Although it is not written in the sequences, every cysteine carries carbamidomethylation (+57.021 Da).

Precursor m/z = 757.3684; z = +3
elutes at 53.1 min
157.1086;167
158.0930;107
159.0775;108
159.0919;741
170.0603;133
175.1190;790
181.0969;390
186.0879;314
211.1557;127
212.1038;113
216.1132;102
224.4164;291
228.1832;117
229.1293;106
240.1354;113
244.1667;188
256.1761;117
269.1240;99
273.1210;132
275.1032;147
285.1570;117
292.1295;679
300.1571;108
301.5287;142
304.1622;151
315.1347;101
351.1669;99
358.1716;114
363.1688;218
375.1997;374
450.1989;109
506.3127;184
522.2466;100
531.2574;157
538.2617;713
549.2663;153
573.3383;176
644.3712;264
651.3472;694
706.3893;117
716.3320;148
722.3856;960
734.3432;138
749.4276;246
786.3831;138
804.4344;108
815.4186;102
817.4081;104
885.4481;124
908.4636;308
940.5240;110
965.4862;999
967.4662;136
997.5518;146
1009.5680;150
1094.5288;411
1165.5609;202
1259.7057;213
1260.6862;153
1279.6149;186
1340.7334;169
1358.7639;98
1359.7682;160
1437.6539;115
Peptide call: YQASVGQVSANAEGWALYAER (prob. 0.99)
PTMs: none; Formula: C100H148N28O33; Mass error: +3.1 ppm; Matched intensity: 63%; Backbone bonds with an ion: 16 of 20; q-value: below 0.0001; Protein: DUF885 domain-containing protein (OGH68_04940, A0ABY6I1W2); Species: Streptomyces peucetius; Order not shown by the fragments: Y1-Q2, G6-Q7, V8-A10
Peak assignments: {"965.4862": "y8", "722.3856": "y6", "175.1190": "y1", "159.0919": "imm W", "538.2617": "y4", "651.3472": "y5", "292.1295": "b2", "1094.5288": "y9", "375.1997": "y3", "186.0879": "int. GQ", "908.4636": "y7", "363.1688": "b3", "1165.5609": "y10", "1279.6149": "y11", "157.1086": "y1-H2O", "531.2574": "b5-H2O", "549.2663": "b5", "304.1622": "y2", "716.3320": "b7-H2O", "275.1032": "b2-NH3", "734.3432": "b7", "273.1210": "int. SAN", "285.1570": "int. VGQ", "358.1716": "y3-NH3", "450.1989": "b4", "159.0775": "int. AS", "158.0930": "y1-NH3"}

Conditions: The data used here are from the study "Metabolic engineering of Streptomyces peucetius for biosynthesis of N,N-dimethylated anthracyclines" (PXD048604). Derived from Streptomyces peucetius subsp. caesius. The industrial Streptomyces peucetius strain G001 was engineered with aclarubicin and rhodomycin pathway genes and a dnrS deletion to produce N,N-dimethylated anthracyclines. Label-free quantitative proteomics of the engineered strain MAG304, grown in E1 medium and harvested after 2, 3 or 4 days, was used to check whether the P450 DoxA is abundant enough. The sample was digested using trypsin. The instrument was Q Exactive HF, and the fragmentation method was HCD.